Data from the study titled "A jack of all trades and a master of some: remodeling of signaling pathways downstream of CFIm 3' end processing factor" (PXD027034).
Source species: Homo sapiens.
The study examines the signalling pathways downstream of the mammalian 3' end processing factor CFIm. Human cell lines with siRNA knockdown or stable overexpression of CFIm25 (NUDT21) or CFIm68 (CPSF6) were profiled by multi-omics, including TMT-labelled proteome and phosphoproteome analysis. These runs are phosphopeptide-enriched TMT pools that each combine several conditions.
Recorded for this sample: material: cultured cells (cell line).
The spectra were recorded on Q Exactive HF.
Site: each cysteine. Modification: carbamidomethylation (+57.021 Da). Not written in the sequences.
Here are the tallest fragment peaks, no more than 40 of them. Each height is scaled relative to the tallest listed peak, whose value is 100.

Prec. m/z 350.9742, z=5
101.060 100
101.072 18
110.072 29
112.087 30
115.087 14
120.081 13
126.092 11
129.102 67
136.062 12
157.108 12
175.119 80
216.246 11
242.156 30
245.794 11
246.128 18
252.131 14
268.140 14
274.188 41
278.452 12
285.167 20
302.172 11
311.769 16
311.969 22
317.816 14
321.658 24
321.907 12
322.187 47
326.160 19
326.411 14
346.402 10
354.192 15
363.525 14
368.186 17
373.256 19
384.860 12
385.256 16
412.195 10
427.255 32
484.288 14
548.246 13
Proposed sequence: unidentified